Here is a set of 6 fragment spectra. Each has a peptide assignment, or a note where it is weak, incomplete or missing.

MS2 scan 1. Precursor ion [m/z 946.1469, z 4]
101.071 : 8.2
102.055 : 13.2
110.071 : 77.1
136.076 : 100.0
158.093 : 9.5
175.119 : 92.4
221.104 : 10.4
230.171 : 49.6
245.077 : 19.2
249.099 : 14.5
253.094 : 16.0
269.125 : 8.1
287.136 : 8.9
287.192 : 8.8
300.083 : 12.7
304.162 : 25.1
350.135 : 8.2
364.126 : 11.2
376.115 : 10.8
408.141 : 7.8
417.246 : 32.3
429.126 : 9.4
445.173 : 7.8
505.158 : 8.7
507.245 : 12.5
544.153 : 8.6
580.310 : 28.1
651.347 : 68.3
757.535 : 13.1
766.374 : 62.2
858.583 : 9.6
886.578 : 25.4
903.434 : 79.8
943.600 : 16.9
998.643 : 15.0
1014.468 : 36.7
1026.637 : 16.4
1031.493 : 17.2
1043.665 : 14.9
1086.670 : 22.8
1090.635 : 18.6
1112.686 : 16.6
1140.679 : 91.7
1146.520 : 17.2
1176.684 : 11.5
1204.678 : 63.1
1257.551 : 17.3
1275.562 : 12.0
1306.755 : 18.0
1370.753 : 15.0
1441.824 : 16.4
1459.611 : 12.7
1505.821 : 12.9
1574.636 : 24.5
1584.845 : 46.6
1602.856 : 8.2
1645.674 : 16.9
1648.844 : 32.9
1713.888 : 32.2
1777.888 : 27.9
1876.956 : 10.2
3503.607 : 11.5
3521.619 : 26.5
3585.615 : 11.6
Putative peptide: (tmt)-GLK(tmt)EGM(ox)NPS(ph)YDEYADS(ph)DEDQHDAYLER
ID confidence: 0.98
Competing matches: none
Ion assignments:
101.071 : 8.2 (Imm-Q)
102.055 : 13.2 (Imm-E)
110.071 : 77.1 (Imm-H)
136.076 : 100.0 (Imm-Y)
158.093 : 9.5 (y1-NH3)
175.119 : 92.4 (y1)
221.104 : 10.4 (?)
230.171 : 49.6 (tag ion)
245.077 : 19.2 (int(DE))
249.099 : 14.5 (?)
253.094 : 16.0 (int(HD))
269.125 : 8.1 (?)
287.136 : 8.9 (y2-NH3)
287.192 : 8.8 (b1)
300.083 : 12.7 (?)
304.162 : 25.1 (y2)
350.135 : 8.2 (int(YAD))
364.126 : 11.2 (?)
376.115 : 10.8 (?)
408.141 : 7.8 (int(YDE))
417.246 : 32.3 (y3)
429.126 : 9.4 (?)
445.173 : 7.8 (?)
505.158 : 8.7 (?)
507.245 : 12.5 (y8-H2O²⁺)
544.153 : 8.6 (?)
580.310 : 28.1 (y4)
651.347 : 68.3 (y5)
757.535 : 13.1 (b3)
766.374 : 62.2 (y6)
858.583 : 9.6 (a4)
886.578 : 25.4 (b4)
903.434 : 79.8 (y7)
943.600 : 16.9 (b5)
998.643 : 15.0 (?)
1014.468 : 36.7 (y8-NH3)
1026.637 : 16.4 (b6-CH4SO)
1031.493 : 17.2 (y8)
1043.665 : 14.9 (?)
1086.670 : 22.8 (?)
1090.635 : 18.6 (b6)
1112.686 : 16.6 (?)
1140.679 : 91.7 (b7-CH4SO)
1146.520 : 17.2 (y9)
1176.684 : 11.5 (a7)
1204.678 : 63.1 (b7)
1257.551 : 17.3 (y10-H2O)
1275.562 : 12.0 (y10)
1306.755 : 18.0 (?)
1370.753 : 15.0 (b9-H3PO4)
1441.824 : 16.4 (?)
1459.611 : 12.7 (y12-H3PO4)
1505.821 : 12.9 (?)
1574.636 : 24.5 (y13-H3PO4)
1584.845 : 46.6 (?)
1602.856 : 8.2 (?)
1645.674 : 16.9 (y14-H3PO4)
1648.844 : 32.9 (b11-H3PO4)
1713.888 : 32.2 (?)
1777.888 : 27.9 (b12-H3PO4)
1876.956 : 10.2 (?)
3503.607 : 11.5 (?)
3521.619 : 26.5 (?)
3585.615 : 11.6 (?)

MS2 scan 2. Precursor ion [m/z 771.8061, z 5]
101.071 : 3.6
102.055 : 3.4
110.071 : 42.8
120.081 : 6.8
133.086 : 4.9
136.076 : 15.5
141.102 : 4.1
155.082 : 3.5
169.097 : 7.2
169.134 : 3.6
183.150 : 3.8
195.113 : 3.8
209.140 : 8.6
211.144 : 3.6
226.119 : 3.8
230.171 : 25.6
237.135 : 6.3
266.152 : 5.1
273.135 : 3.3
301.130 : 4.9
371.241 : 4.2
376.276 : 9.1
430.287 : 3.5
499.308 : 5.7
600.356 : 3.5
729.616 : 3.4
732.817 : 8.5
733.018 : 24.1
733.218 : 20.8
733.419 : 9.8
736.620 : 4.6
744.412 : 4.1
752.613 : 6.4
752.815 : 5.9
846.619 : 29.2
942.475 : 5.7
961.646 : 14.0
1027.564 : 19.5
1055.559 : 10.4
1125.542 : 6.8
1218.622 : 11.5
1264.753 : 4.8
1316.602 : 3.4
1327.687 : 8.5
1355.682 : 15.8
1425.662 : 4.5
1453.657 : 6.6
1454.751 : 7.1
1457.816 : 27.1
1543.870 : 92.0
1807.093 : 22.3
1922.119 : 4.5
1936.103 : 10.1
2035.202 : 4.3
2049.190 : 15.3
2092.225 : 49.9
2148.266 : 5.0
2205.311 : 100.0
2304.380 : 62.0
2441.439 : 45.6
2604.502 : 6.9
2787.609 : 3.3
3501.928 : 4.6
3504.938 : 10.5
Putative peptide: (tmt)-SLS(ph)TSGES(ph)LYHVLGLDK(tmt)NATSDDIK(tmt)K(tmt)
ID confidence: 0.60
Competing matches: (tmt)-SLSTS(ph)GES(ph)LYHVLGLDK(tmt)NATSDDIK(tmt)K(tmt) (prob. 0.15); (tmt)-SLST(ph)SGES(ph)LYHVLGLDK(tmt)NATSDDIK(tmt)K(tmt) (prob. 0.10)
Localization is not certain.
Ion assignments under the best match:
101.071 : 3.6 (?)
102.055 : 3.4 (Imm-E)
110.071 : 42.8 (Imm-H)
120.081 : 6.8 (?)
133.086 : 4.9 (?)
136.076 : 15.5 (Imm-Y)
141.102 : 4.1 (?)
155.082 : 3.5 (?)
169.097 : 7.2 (?)
169.134 : 3.6 (?)
183.150 : 3.8 (?)
195.113 : 3.8 (?)
209.140 : 8.6 (int(HV-CO))
211.144 : 3.6 (?)
226.119 : 3.8 (?)
230.171 : 25.6 (tag ion)
237.135 : 6.3 (int(HV))
266.152 : 5.1 (?)
273.135 : 3.3 (int(YH-CO))
301.130 : 4.9 (int(YH))
371.241 : 4.2 (?)
376.276 : 9.1 (y1)
430.287 : 3.5 (b2)
499.308 : 5.7 (b3-H3PO4)
600.356 : 3.5 (b4-H3PO4)
729.616 : 3.4 (?)
732.817 : 8.5 (?)
733.018 : 24.1 (?)
733.218 : 20.8 (?)
733.419 : 9.8 (?)
736.620 : 4.6 (?)
744.412 : 4.1 (b6-H3PO4)
752.613 : 6.4 (?)
752.815 : 5.9 (?)
846.619 : 29.2 (y3)
942.475 : 5.7 (?)
961.646 : 14.0 (y4)
1027.564 : 19.5 (?)
1055.559 : 10.4 (?)
1125.542 : 6.8 (?)
1218.622 : 11.5 (?)
1264.753 : 4.8 (y7)
1316.602 : 3.4 (b10-H3PO4)
1327.687 : 8.5 (?)
1355.682 : 15.8 (?)
1425.662 : 4.5 (?)
1453.657 : 6.6 (b11-H3PO4)
1454.751 : 7.1 (?)
1457.816 : 27.1 (?)
1543.870 : 92.0 (?)
1807.093 : 22.3 (y10)
1922.119 : 4.5 (y11)
1936.103 : 10.1 (?)
2035.202 : 4.3 (y12)
2049.190 : 15.3 (?)
2092.225 : 49.9 (y13)
2148.266 : 5.0 (?)
2205.311 : 100.0 (y14)
2304.380 : 62.0 (y15)
2441.439 : 45.6 (y16)
2604.502 : 6.9 (y17)
2787.609 : 3.3 (?)
3501.928 : 4.6 (?)
3504.938 : 10.5 (?)

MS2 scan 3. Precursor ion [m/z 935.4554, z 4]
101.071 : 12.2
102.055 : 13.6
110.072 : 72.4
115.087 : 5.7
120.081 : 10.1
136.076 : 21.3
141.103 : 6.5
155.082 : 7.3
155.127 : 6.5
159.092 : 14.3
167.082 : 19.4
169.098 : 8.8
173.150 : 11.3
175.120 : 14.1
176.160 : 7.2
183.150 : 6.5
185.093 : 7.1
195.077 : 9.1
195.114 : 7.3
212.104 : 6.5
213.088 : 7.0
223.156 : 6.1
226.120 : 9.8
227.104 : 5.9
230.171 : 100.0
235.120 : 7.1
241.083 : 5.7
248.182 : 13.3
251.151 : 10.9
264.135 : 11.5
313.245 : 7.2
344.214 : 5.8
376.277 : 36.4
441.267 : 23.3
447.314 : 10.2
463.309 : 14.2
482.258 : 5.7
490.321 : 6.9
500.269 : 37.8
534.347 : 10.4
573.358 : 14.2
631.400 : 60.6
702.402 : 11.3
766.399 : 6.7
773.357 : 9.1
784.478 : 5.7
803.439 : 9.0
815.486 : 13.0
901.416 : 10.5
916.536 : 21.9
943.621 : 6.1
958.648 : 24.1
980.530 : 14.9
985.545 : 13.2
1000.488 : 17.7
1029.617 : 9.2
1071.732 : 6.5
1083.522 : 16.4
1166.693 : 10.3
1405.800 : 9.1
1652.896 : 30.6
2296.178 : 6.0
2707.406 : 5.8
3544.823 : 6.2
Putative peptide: (tmt)-NSS(ph)PPPS(ph)PNK(tmt)NNNAVDSGIHLTIEM(ox)NK(tmt)
ID confidence: 0.50
Competing matches: (tmt)-NS(ph)SPPPS(ph)PNK(tmt)NNNAVDSGIHLTIEM(ox)NK(tmt) (prob. 0.05)
Localization is not certain.
Ion assignments under the best match:
101.071 : 12.2 (?)
102.055 : 13.6 (Imm-E)
110.072 : 72.4 (Imm-H)
115.087 : 5.7 (?)
120.081 : 10.1 (?)
136.076 : 21.3 (?)
141.103 : 6.5 (?)
155.082 : 7.3 (?)
155.127 : 6.5 (?)
159.092 : 14.3 (?)
167.082 : 19.4 (?)
169.098 : 8.8 (?)
173.150 : 11.3 (?)
175.120 : 14.1 (?)
176.160 : 7.2 (?)
183.150 : 6.5 (?)
185.093 : 7.1 (?)
195.077 : 9.1 (?)
195.114 : 7.3 (?)
212.104 : 6.5 (?)
213.088 : 7.0 (?)
223.156 : 6.1 (?)
226.120 : 9.8 (?)
227.104 : 5.9 (?)
230.171 : 100.0 (tag ion)
235.120 : 7.1 (?)
241.083 : 5.7 (?)
248.182 : 13.3 (?)
251.151 : 10.9 (?)
264.135 : 11.5 (?)
313.245 : 7.2 (?)
344.214 : 5.8 (b1)
376.277 : 36.4 (y1)
441.267 : 23.3 (?)
447.314 : 10.2 (?)
463.309 : 14.2 (?)
482.258 : 5.7 (y6-NH3²⁺)
490.321 : 6.9 (y2)
500.269 : 37.8 (b3-H3PO4)
534.347 : 10.4 (?)
573.358 : 14.2 (y3-CH4SO)
631.400 : 60.6 (?)
702.402 : 11.3 (y4-CH4SO)
766.399 : 6.7 (y4)
773.357 : 9.1 (?)
784.478 : 5.7 (?)
803.439 : 9.0 (?)
815.486 : 13.0 (y5-CH4SO)
901.416 : 10.5 (?)
916.536 : 21.9 (y6-CH4SO)
943.621 : 6.1 (?)
958.648 : 24.1 (?)
980.530 : 14.9 (y6)
985.545 : 13.2 (?)
1000.488 : 17.7 (?)
1029.617 : 9.2 (y7-CH4SO)
1071.732 : 6.5 (?)
1083.522 : 16.4 (?)
1166.693 : 10.3 (?)
1405.800 : 9.1 (?)
1652.896 : 30.6 (?)
2296.178 : 6.0 (?)
2707.406 : 5.8 (?)
3544.823 : 6.2 (?)

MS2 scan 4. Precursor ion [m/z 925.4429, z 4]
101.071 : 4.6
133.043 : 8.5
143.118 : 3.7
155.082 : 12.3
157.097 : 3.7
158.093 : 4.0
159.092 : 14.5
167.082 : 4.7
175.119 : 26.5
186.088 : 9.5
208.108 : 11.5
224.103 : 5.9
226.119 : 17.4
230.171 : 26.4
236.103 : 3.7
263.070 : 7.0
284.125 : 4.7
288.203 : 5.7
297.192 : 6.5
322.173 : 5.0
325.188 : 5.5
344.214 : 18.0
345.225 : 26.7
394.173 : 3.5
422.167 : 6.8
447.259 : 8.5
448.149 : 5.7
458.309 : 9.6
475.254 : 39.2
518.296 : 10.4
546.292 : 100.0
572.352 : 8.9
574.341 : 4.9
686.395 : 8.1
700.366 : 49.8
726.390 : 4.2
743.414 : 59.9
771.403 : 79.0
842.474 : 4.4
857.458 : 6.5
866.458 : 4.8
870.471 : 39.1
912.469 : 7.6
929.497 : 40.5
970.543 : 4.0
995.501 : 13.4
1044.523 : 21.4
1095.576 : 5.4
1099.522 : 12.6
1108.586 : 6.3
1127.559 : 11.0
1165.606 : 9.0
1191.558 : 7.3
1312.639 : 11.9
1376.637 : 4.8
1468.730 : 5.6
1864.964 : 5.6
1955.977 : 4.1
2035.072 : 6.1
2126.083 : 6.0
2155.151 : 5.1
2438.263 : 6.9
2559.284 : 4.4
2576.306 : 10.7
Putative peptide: (tmt)-NMAPGAVC(cam)S(ph)PGESK(tmt)ELGVGQM(ox)DWGNNLGLR
ID confidence: 0.90
Competing matches: (tmt)-NMAPGAVC(cam)SPGES(ph)K(tmt)ELGVGQM(ox)DWGNNLGLR (prob. 0.10)
Localization is not certain.
Ion assignments under the best match:
101.071 : 4.6 (Imm-Q)
133.043 : 8.5 (Imm-C(cam))
143.118 : 3.7 (?)
155.082 : 12.3 (int(PG))
157.097 : 3.7 (int(GV))
158.093 : 4.0 (y1-NH3)
159.092 : 14.5 (Imm-W)
167.082 : 4.7 (?)
175.119 : 26.5 (y1)
186.088 : 9.5 (int(GQ))
208.108 : 11.5 (?)
224.103 : 5.9 (?)
226.119 : 17.4 (int(APG))
230.171 : 26.4 (tag ion)
236.103 : 3.7 (?)
263.070 : 7.0 (int(M(ox)D))
284.125 : 4.7 (int(PGE))
288.203 : 5.7 (y2)
297.192 : 6.5 (?)
322.173 : 5.0 (?)
325.188 : 5.5 (int(PGAV))
344.214 : 18.0 (b1)
345.225 : 26.7 (y3)
394.173 : 3.5 (?)
422.167 : 6.8 (?)
447.259 : 8.5 (a2)
448.149 : 5.7 (int(GQM(ox)D))
458.309 : 9.6 (y4)
475.254 : 39.2 (b2)
518.296 : 10.4 (a3)
546.292 : 100.0 (b3)
572.352 : 8.9 (y5)
574.341 : 4.9 (int(ESK(tmt)))
686.395 : 8.1 (y6)
700.366 : 49.8 (b5)
726.390 : 4.2 (y7-NH3)
743.414 : 59.9 (y7)
771.403 : 79.0 (b6)
842.474 : 4.4 (a7)
857.458 : 6.5 (int(PGESK(tmt)E))
866.458 : 4.8 (?)
870.471 : 39.1 (b7)
912.469 : 7.6 (y8-NH3)
929.497 : 40.5 (y8)
970.543 : 4.0 (?)
995.501 : 13.4 (?)
1044.523 : 21.4 (y9)
1095.576 : 5.4 (?)
1099.522 : 12.6 (b9-H3PO4)
1108.586 : 6.3 (?)
1127.559 : 11.0 (y10-CH4SO)
1165.606 : 9.0 (?)
1191.558 : 7.3 (y10)
1312.639 : 11.9 (y12-CH4SO)
1376.637 : 4.8 (y12)
1468.730 : 5.6 (y14-CH4SO)
1864.964 : 5.6 (?)
1955.977 : 4.1 (b15-H3PO4)
2035.072 : 6.1 (?)
2126.083 : 6.0 (b17-H3PO4)
2155.151 : 5.1 (y18-CH4SO)
2438.263 : 6.9 (y21-CH4SO)
2559.284 : 4.4 (?)
2576.306 : 10.7 (?)

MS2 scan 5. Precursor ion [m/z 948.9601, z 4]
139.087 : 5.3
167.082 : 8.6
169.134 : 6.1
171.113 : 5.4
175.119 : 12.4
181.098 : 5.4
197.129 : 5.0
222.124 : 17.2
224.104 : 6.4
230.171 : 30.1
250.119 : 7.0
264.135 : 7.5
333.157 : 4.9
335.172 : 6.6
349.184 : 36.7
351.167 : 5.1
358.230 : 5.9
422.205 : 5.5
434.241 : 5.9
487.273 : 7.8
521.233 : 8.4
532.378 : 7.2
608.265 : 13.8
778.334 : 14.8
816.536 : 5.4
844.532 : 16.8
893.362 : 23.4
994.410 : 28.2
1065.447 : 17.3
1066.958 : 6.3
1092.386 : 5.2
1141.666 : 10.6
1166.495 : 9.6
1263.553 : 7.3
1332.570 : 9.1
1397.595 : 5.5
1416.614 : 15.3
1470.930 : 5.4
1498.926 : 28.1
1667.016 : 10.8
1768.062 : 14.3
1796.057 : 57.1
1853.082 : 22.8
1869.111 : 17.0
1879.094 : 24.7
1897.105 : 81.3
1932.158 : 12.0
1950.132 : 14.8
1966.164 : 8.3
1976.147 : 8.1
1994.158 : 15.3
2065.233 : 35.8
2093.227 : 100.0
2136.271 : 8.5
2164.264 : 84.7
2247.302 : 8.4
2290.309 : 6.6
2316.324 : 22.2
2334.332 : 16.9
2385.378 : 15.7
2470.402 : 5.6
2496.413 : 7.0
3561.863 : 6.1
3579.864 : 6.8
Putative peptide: (tmt)-QEK(tmt)PAEK(tmt)PAETPVATS(ph)PTATDS(ph)TSGDSSR
ID confidence: 0.40
Competing matches: (tmt)-QEK(tmt)PAEK(tmt)PAETPVATS(ph)PTATDST(ph)SGDSSR (prob. 0.30); (tmt)-QEK(tmt)PAEK(tmt)PAETPVAT(ph)SPTATDS(ph)TSGDSSR (prob. 0.10); (tmt)-QEK(tmt)PAEK(tmt)PAETPVAT(ph)SPTATDST(ph)SGDSSR (prob. 0.10)
Localization is not certain.
Ion assignments under the best match:
139.087 : 5.3 (?)
167.082 : 8.6 (?)
169.134 : 6.1 (int(PV-CO))
171.113 : 5.4 (int(VA))
175.119 : 12.4 (y1)
181.098 : 5.4 (?)
197.129 : 5.0 (int(PV))
222.124 : 17.2 (?)
224.104 : 6.4 (?)
230.171 : 30.1 (tag ion)
250.119 : 7.0 (?)
264.135 : 7.5 (?)
333.157 : 4.9 (?)
335.172 : 6.6 (?)
349.184 : 36.7 (y3)
351.167 : 5.1 (?)
358.230 : 5.9 (b1)
422.205 : 5.5 (?)
434.241 : 5.9 (?)
487.273 : 7.8 (b2)
521.233 : 8.4 (y5)
532.378 : 7.2 (?)
608.265 : 13.8 (y6)
778.334 : 14.8 (y8-H3PO4)
816.536 : 5.4 (a3)
844.532 : 16.8 (b3)
893.362 : 23.4 (y9-H3PO4)
994.410 : 28.2 (y10-H3PO4)
1065.447 : 17.3 (y11-H3PO4)
1066.958 : 6.3 (?)
1092.386 : 5.2 (y10)
1141.666 : 10.6 (b6)
1166.495 : 9.6 (y12-H3PO4)
1263.553 : 7.3 (y13-H3PO4)
1332.570 : 9.1 (?)
1397.595 : 5.5 (?)
1416.614 : 15.3 (?)
1470.930 : 5.4 (a7)
1498.926 : 28.1 (b7)
1667.016 : 10.8 (b9)
1768.062 : 14.3 (a10)
1796.057 : 57.1 (b10)
1853.082 : 22.8 (?)
1869.111 : 17.0 (a11)
1879.094 : 24.7 (b11-H2O)
1897.105 : 81.3 (b11)
1932.158 : 12.0 (?)
1950.132 : 14.8 (?)
1966.164 : 8.3 (a12)
1976.147 : 8.1 (b12-H2O)
1994.158 : 15.3 (b12)
2065.233 : 35.8 (a13)
2093.227 : 100.0 (b13)
2136.271 : 8.5 (a14)
2164.264 : 84.7 (b14)
2247.302 : 8.4 (b15-H2O)
2290.309 : 6.6 (?)
2316.324 : 22.2 (?)
2334.332 : 16.9 (b16-H3PO4)
2385.378 : 15.7 (?)
2470.402 : 5.6 (?)
2496.413 : 7.0 (?)
3561.863 : 6.1 (?)
3579.864 : 6.8 (?)

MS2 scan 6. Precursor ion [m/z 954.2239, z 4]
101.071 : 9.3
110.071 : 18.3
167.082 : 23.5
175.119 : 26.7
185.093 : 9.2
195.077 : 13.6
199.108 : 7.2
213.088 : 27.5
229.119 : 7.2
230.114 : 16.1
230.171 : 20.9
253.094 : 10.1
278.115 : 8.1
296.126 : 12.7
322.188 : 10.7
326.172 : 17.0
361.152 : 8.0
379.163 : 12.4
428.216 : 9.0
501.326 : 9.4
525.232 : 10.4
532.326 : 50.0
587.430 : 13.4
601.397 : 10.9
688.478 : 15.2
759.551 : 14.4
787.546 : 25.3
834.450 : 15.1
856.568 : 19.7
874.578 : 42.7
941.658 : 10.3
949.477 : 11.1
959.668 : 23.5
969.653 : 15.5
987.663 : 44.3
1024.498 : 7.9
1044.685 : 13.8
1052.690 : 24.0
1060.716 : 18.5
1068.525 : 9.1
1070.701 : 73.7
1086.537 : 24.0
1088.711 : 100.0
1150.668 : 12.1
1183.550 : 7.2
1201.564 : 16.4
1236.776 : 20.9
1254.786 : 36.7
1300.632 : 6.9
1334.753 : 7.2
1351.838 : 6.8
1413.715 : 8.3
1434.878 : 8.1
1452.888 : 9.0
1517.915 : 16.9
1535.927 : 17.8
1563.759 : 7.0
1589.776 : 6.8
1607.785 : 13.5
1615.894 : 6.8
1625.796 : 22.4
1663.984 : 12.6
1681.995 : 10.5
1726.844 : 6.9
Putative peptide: (tmt)-K(tmt)TVSLTPS(ph)PTTQVET(ph)PDLVDHDNTSPLFR
ID confidence: 0.55
Competing matches: (tmt)-K(tmt)TVSLTPS(ph)PTT(ph)QVETPDLVDHDNTSPLFR (prob. 0.30); (tmt)-K(tmt)TVSLTPS(ph)PT(ph)TQVETPDLVDHDNTSPLFR (prob. 0.05)
Localization is not certain.
Ion assignments under the best match:
101.071 : 9.3 (Imm-Q)
110.071 : 18.3 (Imm-H)
167.082 : 23.5 (int(SP-H2O))
175.119 : 26.7 (y1)
185.093 : 9.2 (int(SP))
195.077 : 13.6 (?)
199.108 : 7.2 (int(TP))
213.088 : 27.5 (int(PD))
229.119 : 7.2 (int(VE))
230.114 : 16.1 (int(TQ))
230.171 : 20.9 (tag ion)
253.094 : 10.1 (int(DH))
278.115 : 8.1 (?)
296.126 : 12.7 (?)
322.188 : 10.7 (y2)
326.172 : 17.0 (int(PDL))
361.152 : 8.0 (?)
379.163 : 12.4 (?)
428.216 : 9.0 (int(PTTQ))
501.326 : 9.4 (?)
525.232 : 10.4 (?)
532.326 : 50.0 (y4)
587.430 : 13.4 (b1)
601.397 : 10.9 (?)
688.478 : 15.2 (b2)
759.551 : 14.4 (a3)
787.546 : 25.3 (b3)
834.450 : 15.1 (y7)
856.568 : 19.7 (b4-H2O)
874.578 : 42.7 (b4)
941.658 : 10.3 (?)
949.477 : 11.1 (y8)
959.668 : 23.5 (a5)
969.653 : 15.5 (b5-H2O)
987.663 : 44.3 (b5)
1024.498 : 7.9 (?)
1044.685 : 13.8 (?)
1052.690 : 24.0 (?)
1060.716 : 18.5 (a6)
1068.525 : 9.1 (y9-H2O)
1070.701 : 73.7 (b6-H2O)
1086.537 : 24.0 (y9)
1088.711 : 100.0 (b6)
1150.668 : 12.1 (?)
1183.550 : 7.2 (y10-H2O)
1201.564 : 16.4 (y10)
1236.776 : 20.9 (?)
1254.786 : 36.7 (b8-H3PO4)
1300.632 : 6.9 (y11)
1334.753 : 7.2 (b8-H2O)
1351.838 : 6.8 (b9-H3PO4)
1413.715 : 8.3 (y12)
1434.878 : 8.1 (?)
1452.888 : 9.0 (b10-H3PO4)
1517.915 : 16.9 (?)
1535.927 : 17.8 (?)
1563.759 : 7.0 (?)
1589.776 : 6.8 (?)
1607.785 : 13.5 (y14-H2O)
1615.894 : 6.8 (?)
1625.796 : 22.4 (y14)
1663.984 : 12.6 (?)
1681.995 : 10.5 (b12-H3PO4)
1726.844 : 6.9 (?)

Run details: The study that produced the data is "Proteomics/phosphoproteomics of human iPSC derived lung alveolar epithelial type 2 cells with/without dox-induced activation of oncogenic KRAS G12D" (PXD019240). Origin (species): Homo sapiens. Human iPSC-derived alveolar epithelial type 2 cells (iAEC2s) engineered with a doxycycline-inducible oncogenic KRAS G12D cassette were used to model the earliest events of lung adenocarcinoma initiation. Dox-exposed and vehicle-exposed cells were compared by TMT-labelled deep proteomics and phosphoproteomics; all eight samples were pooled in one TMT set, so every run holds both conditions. The digest was prepared with trypsin. For these measurements the instrument was Q Exactive HF-X. Fragment m/z values are singly charged equivalents where a charge could be assigned, and as recorded otherwise.